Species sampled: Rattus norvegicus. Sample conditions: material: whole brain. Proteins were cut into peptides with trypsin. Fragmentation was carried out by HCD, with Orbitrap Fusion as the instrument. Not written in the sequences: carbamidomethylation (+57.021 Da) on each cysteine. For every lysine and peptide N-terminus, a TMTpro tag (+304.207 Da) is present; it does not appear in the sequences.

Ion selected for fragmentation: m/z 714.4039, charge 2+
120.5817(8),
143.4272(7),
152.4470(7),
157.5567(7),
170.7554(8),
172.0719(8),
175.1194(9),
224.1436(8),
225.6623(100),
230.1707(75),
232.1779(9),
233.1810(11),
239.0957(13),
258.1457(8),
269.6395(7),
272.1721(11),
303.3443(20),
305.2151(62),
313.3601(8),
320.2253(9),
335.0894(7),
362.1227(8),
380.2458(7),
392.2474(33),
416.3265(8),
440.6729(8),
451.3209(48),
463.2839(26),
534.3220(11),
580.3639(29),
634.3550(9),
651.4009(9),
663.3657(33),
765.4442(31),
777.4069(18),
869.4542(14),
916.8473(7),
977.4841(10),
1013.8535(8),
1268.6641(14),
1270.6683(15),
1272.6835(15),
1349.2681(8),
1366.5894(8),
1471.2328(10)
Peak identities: y1 = 451.3209, y2 = 580.3639, y3 = 651.4009, y4 = 765.4442, b1 = 392.2474, b2 = 463.2839, b3 = 534.3220, b4 = 663.3657, b5 = 777.4069, b7 = 977.4841, cleaved tag = 305.2151
Suggested sequence: SAAENAEK (near certain, 99%)
PTMs: only the fixed ones
Molecular formula: C48[13C]14H104N12[15N]4O21
Theoretical neutral mass: 1426.7913 Da
Share of listed intensity explained: 39%
Backbone bonds with an ion: 7 of 7
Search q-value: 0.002
From protein: LRR binding FLII interacting protein 1 (Lrrfip1, A0A8I6A6Y5)
Organism: Rattus norvegicus
Residues the ladder does not order: none